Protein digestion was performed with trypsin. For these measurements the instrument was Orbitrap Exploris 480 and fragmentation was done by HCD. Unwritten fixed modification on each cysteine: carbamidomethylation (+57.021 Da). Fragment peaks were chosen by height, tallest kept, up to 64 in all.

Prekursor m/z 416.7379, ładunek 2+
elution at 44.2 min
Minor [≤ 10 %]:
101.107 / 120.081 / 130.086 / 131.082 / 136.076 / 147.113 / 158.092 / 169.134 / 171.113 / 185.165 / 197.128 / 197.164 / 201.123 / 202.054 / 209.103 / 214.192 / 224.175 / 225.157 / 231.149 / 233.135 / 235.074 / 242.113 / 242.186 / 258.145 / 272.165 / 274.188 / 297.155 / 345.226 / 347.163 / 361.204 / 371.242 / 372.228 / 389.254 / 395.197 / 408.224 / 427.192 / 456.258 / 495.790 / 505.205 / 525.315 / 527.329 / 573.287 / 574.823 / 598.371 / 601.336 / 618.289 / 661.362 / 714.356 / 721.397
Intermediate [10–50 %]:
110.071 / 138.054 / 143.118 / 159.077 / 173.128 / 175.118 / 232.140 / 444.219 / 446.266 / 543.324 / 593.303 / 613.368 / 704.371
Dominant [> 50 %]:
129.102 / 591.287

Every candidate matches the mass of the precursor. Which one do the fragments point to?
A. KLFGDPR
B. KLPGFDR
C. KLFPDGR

Pick C, KLFPDGR. Matches (b and y ions) = 6 for A, 6 for B and 9 for C.

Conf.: 0.99
Marked peaks:
y5: 591.287
y6: 704.371
y4: 444.219
y2: 232.140
y1: 175.118
imm F: 120.081
a1: 101.107
b2: 242.186
b2-NH3: 225.157
b3: 389.254
b3-H2O: 371.242
b2-H2O: 224.175
y4-NH3: 427.192
parent-NH3(2+): 408.224
y1-NH3: 158.092
b5: 601.336
a2: 214.192
y3: 347.163
b3-NH3: 372.228
Likely co-fragmented peptide: KNM(+15.99)DLSPTGIR, charge 3, m/z 416.55; its peaks: y3 345.226, b4 505.205, y5 543.324, b5 618.289